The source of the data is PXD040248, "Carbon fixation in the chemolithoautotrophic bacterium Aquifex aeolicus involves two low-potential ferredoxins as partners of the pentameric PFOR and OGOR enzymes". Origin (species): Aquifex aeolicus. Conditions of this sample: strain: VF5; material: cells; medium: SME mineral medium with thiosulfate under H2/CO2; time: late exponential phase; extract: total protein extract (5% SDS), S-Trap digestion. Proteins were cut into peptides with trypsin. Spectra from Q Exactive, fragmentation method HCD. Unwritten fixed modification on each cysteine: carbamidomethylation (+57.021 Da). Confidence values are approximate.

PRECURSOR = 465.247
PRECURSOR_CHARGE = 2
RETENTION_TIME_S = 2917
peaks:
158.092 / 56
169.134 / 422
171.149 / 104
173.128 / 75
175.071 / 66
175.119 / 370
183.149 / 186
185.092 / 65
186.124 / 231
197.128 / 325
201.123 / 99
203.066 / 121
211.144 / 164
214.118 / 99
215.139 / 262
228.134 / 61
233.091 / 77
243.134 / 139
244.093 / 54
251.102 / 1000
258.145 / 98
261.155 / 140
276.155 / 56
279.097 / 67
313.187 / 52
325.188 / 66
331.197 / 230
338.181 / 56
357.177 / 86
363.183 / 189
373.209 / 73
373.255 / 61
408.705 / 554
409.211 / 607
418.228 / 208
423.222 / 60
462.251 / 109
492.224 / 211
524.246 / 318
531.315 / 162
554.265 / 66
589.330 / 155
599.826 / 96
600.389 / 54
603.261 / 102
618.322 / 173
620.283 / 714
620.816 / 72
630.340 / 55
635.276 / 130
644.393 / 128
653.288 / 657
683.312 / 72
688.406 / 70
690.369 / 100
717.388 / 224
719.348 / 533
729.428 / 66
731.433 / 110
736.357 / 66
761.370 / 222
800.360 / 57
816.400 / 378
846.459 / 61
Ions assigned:
y(1)	175.119
y(3)	363.183
y(4)	492.224
y(5)	620.283
y(6)	719.348
y(7)	816.400
y(7)++	408.705
b(2)	211.144
y(1)-NH3	158.092
y(5)-NH3	603.261
a(2)	183.149
int(PVQ)	325.188
int(VQE)	357.177
Match: LPVQEGMR
Certainty: confident, 99%
Modified residues: none
Molecular formula: C39H68N12O12S
Explained intensity: 31%
Bond coverage: 6 of 7
Protein: NADH dehydrogenase I chain G (nuoG, O66748)
Position in protein: 67-74
Organism: Aquifex aeolicus
Measured neutral mass: 928.479 Da
Termini: one end was not made by the enzyme
Order not fixed by the main ion series: G6-M7